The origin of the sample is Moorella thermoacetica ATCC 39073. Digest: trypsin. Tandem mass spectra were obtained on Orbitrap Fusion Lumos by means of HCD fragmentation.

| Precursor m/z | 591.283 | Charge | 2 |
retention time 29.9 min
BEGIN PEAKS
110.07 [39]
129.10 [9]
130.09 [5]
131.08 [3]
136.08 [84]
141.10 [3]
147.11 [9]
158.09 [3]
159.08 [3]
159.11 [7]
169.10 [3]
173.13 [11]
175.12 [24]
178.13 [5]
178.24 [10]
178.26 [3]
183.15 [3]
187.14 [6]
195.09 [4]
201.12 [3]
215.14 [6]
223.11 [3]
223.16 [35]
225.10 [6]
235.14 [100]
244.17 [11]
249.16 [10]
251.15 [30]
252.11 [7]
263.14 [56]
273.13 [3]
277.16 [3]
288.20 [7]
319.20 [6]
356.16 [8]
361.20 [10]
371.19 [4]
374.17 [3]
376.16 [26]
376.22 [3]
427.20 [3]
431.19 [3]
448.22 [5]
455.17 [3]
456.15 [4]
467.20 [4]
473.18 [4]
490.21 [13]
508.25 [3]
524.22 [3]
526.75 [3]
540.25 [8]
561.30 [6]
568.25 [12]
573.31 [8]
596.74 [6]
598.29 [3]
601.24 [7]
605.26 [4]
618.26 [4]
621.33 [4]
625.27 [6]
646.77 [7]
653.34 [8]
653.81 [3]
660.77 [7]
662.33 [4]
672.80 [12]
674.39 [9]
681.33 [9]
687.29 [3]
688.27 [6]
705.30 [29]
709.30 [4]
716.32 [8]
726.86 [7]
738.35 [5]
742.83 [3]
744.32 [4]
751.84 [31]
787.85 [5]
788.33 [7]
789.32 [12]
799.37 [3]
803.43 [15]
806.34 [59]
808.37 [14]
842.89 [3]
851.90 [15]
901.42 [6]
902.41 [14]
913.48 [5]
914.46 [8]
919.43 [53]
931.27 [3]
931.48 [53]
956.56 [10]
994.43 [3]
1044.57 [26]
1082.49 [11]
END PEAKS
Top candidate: VYITSQNHGY (prob. 99%)
Molecular formula: C53H76N14O17 | Intensity explained: 49% | Backbone bonds with an ion: 7 of 9 | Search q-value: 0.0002 | Cleavage: one end was not made by the enzyme | Residues the ladder does not order: H8-Y10
Assigned peaks: 376.16 (y_3) | 490.21 (y_4) | 618.26 (y_5) | 705.30 (y_6) | 806.34 (y_7) | 919.43 (y_8) | 1082.49 (y_9) | 263.14 (b_2) | 376.22 (b_3) | 473.18 (y_4-NH3) | 601.24 (y_5-NH3) | 687.29 (y_6-H2O) | 688.27 (y_6-NH3) | 788.33 (y_7-H2O) | 789.32 (y_7-NH3) | 901.42 (y_8-H2O) | 902.41 (y_8-NH3) | 235.14 (a_2) | 187.14 (int(IT-CO)) | 195.09 (int(HG)) | 215.14 (int(IT)) | 249.16 (int(YI-CO)) | 252.11 (int(NH)) | 277.16 (int(YI)) | 431.19 (int(TSQN)) | 467.20 (int(SQNH)) | 110.07 (immonium H) | 136.08 (immonium Y)